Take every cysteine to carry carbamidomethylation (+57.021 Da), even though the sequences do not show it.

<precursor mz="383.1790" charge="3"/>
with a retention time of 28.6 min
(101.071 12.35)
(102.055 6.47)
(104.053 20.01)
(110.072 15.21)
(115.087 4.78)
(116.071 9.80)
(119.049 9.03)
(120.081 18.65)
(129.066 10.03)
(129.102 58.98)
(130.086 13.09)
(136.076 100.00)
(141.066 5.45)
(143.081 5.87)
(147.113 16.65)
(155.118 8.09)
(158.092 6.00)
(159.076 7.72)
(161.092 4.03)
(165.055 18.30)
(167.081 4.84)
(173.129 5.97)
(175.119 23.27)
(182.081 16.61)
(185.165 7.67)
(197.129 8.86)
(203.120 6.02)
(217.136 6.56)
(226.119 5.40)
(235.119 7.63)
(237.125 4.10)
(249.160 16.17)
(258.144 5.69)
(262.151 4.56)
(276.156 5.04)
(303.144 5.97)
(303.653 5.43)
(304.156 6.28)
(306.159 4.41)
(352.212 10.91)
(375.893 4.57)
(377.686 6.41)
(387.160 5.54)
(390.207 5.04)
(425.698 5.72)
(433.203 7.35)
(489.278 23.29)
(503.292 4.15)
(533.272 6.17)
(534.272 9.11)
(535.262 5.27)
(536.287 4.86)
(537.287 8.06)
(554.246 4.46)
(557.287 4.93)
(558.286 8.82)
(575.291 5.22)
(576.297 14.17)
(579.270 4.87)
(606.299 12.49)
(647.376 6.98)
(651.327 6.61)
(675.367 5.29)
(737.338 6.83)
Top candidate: AGDKPHMQTY
P(correct): 70%
Measured neutral mass: 1146.515 Da
Identified fragments:
- a2+, 101.071
- imm M, 104.053
- imm H, 110.072
- b2+, 129.066
- imm Y, 136.076
- y1+, 182.081
- b5-H2O++, 226.119
- b6++, 303.653
- b8++, 433.203
- b6+, 606.299
- b7+, 737.338

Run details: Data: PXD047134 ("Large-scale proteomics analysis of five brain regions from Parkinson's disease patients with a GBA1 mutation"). organism=Homo sapiens. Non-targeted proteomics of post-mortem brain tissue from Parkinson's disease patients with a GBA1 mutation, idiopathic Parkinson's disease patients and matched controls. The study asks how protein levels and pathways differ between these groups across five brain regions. Conditions of this sample: material: brain tissue; clinical group: idiopathic Parkinson's disease. The proteins had been digested by trypsin. Recorded with HCD fragmentation (instrument: Q Exactive HF).